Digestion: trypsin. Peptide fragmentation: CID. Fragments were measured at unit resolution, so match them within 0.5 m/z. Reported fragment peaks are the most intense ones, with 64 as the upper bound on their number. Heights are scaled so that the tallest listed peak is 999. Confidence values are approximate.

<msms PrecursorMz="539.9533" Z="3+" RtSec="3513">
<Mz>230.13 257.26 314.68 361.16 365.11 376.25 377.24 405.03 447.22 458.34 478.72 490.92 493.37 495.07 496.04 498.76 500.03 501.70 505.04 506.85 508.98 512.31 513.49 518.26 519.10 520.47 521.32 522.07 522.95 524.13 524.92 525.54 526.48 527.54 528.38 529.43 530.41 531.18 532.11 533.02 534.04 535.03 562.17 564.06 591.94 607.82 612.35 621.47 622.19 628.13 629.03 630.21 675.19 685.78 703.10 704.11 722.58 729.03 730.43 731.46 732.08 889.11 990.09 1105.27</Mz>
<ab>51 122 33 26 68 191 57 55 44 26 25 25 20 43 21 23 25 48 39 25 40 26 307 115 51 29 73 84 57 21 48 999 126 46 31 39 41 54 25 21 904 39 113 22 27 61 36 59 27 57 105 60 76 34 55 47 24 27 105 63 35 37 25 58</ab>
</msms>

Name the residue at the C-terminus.
Lysine (K).

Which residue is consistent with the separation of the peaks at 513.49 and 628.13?
Between the peaks lies a gap of 114.64, matching aspartate (D), for which the residue mass is 115.03.

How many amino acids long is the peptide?
10 residues long.

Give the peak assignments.
  376.25 y1
  513.49 y2
  257.26 y2++
  628.13 y3
  501.70 y6++
  629.03 y9++
  361.16 b1
  703.10 b5
  889.11 b6
  1105.27 b8
  534.04 precursor-H2O+++
  377.24 y1 M+1

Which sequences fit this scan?
[+229.1629]-MPASSWTDHK[+229.1629]
Conf.: very strong, 99%
Alternative assignments: -

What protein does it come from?
Cortexin-1 (Ctxn1, Q8K129), residues 60 to 69.